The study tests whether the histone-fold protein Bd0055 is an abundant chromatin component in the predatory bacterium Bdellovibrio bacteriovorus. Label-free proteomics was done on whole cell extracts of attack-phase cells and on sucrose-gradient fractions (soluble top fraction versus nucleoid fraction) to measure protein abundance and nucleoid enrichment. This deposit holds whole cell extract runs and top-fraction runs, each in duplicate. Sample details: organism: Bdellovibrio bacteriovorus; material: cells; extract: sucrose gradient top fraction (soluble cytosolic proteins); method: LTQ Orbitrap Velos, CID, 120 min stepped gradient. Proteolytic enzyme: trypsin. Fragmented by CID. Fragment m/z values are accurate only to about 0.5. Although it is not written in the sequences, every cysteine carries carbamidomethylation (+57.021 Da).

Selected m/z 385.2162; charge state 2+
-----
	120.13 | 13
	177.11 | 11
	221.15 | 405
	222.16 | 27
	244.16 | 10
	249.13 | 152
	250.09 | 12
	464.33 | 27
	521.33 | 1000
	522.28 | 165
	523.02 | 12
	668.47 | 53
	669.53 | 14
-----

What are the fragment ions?
464.33 is y4+ | 521.33 is y5+ +G | 668.47 is y6+ +F | 249.13 is b2+ +TF | 221.15 is a2+ | 120.13 is Imm-F | 522.28 is y5+ iso1 | 669.53 is y6+ iso1

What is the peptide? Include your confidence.
* TFGGFLK (secure, 99%)

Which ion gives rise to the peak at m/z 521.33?
Peak m/z 521.33 -> y5+: the last 5 residues (GGFLK), charge 1+.

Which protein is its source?
Uncharacterized protein (AZI87_10955, A0A162G692, Bdellovibrio bacteriovorus), residues 338 to 344 (other genes whose proteins hold it: 2).

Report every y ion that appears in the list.
y4, y5 and y6.

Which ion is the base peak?
The signal at m/z 521.33 is annotated y5+: the last 5 residues (GGFLK), charge 1+.